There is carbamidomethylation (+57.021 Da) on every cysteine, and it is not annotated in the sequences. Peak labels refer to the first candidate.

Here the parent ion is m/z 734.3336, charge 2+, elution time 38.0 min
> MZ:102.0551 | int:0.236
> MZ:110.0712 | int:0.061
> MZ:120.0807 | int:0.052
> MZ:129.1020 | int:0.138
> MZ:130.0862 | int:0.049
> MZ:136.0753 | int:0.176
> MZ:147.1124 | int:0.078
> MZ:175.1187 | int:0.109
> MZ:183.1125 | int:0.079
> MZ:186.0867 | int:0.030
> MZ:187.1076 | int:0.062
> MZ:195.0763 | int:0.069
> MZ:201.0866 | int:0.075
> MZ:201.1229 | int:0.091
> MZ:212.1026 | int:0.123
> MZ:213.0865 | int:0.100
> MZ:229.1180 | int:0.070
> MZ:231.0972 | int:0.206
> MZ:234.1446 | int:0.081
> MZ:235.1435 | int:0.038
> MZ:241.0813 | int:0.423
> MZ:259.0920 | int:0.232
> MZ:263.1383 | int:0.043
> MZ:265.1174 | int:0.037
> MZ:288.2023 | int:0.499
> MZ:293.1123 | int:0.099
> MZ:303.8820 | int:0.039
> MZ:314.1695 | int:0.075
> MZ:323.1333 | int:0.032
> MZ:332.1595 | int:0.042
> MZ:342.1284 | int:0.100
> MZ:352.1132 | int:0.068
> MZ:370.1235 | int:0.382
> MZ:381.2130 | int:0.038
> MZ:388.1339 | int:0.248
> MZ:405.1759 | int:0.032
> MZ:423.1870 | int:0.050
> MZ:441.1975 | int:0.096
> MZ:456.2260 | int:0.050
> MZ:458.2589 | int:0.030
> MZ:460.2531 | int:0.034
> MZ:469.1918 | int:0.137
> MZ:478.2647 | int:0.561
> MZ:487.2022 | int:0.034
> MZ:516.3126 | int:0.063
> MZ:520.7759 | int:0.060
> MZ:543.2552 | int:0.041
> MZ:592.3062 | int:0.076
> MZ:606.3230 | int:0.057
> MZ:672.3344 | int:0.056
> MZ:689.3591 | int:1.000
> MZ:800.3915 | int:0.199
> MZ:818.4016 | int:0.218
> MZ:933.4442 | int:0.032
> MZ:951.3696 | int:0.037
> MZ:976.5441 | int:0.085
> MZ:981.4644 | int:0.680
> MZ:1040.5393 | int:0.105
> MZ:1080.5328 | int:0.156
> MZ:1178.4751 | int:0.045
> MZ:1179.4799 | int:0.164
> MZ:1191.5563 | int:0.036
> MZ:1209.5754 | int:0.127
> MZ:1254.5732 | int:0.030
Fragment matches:
102.0551 a1
120.0807 immonium F
129.1020 y1-H2O
130.0862 y1-NH3
136.0753 immonium Y
147.1124 y1
201.1229 int EV-CO
212.1026 int PN
229.1180 int EV
231.0972 a2
234.1446 y2
235.1435 int VY-CO
241.0813 b2-H2O
259.0920 b2
263.1383 int VY
265.1174 int YE-CO
293.1123 int YE
332.1595 int PFS
370.1235 b3-H2O
381.2130 y3
388.1339 b3
456.2260 int PNPF
460.2531 y4-H2O
469.1918 b4-H2O
478.2647 y4
487.2022 b4
543.2552 int PNPFS
592.3062 y5
672.3344 y6-NH3
689.3591 y6
800.3915 y7-H2O
818.4016 y7
981.4644 y8
1080.5328 y9
1191.5563 y10-H2O
1209.5754 y10
Sequence: EEEVYEPNPFSK - 99%
Modified residues: none
Molecular formula: C66H94N14O24
Theoretical neutral mass: 1466.6565 Da
Mass error: -2.7 ppm
Bond coverage: 10 of 11
From protein: Muscular LMNA-interacting protein (MLIP, Q5VWP3)
Observed mass: 1466.653 Da
Order taken from the database: none

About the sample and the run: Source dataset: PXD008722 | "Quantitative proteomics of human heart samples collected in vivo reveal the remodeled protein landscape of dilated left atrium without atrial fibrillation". This sample is of Homo sapiens origin. The protease used was trypsin. Instrument: Q Exactive, HCD.